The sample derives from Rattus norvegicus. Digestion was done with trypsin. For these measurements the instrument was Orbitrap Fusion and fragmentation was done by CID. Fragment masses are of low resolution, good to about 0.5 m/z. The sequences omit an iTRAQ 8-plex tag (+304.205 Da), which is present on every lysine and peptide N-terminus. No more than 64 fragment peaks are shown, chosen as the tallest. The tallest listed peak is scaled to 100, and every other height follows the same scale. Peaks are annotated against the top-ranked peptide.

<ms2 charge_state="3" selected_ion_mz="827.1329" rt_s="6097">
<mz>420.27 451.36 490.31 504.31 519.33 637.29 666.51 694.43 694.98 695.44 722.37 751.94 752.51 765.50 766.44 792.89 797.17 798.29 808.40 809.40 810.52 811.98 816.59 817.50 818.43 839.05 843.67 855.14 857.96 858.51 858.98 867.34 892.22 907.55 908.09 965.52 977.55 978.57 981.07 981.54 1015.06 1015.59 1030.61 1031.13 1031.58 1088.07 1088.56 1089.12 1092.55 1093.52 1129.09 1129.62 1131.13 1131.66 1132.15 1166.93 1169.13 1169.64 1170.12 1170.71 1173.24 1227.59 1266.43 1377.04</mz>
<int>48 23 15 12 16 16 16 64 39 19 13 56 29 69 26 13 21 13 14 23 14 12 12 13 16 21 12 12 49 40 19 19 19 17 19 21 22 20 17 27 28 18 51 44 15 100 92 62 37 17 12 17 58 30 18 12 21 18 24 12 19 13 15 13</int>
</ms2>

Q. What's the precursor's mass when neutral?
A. Mass (neutral) 2478.377 Da, computed as (m/z − 1.00728) × 3.

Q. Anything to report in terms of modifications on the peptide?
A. Modifications to report: none.

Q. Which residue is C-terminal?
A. Lysine (K)

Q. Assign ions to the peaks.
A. 420.27 [b1], 451.36 [y1], 519.33 [b2], 666.51 [b3], 694.43 [y6 2+], 751.94 [y7 2+], 765.50 [b4], 766.44 [b4 isotope], 809.40 [y8 2+ or y4-NH3], 818.43 [b9-H2O 2+], 857.96 [y9 2+], 892.22 [b10 2+], 907.55 [y10 2+], 965.52 [b11 2+], 977.55 [b6], 981.54 [y11 2+], 1015.06 [b12 2+], 1030.61 [y12 2+], 1092.55 [b7], 1093.52 [b7 isotope]

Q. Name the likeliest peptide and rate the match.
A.
- DVFVPDDKEEFVK, 0.99

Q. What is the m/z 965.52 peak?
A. It is b11 2+ at m/z 965.52: the first 11 residues (DVFVPDDKEEF), charge 2+.

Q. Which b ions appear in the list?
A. b1, b2, b3, b4, b6, b7, b10, b11 and b12.

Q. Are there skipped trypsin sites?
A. Missed cleavage count: 1; located after K8.